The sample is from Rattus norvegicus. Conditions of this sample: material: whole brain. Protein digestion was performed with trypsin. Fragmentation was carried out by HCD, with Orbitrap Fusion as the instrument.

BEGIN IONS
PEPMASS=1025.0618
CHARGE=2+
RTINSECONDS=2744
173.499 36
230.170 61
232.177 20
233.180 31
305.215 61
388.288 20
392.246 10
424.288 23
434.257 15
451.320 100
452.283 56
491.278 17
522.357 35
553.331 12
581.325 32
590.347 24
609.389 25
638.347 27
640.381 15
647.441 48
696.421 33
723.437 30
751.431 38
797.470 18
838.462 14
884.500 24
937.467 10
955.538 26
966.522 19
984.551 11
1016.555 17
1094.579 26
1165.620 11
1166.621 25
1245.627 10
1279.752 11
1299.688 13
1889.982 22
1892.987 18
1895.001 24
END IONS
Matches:
#1 [+304.2071]-FEGLSQQASTSSAK[+304.2071] (confidence 99%)
Calculated monoisotopic mass: 2048.1035 Da | Mass error: +2.7 ppm | Share of listed intensity explained: 59% | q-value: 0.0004 | Observed mass: 2048.109 Da | Stretches of unproven order: none
Labelled peaks: 451.320 -> y1 | 522.357 -> y2 | 609.389 -> y3 | 696.421 -> y4 | 797.470 -> y5 | 884.500 -> y6 | 955.538 -> y7 | 452.283 -> b1 | 581.325 -> b2 | 638.347 -> b3 | 751.431 -> b4 | 838.462 -> b5 | 966.522 -> b6 | 1094.579 -> b7 | 1165.620 -> b8 | 424.288 -> a1 | 553.331 -> a2 | 723.437 -> a4 | 1016.555 -> prec-NH3²⁺ | 305.215 -> whole tag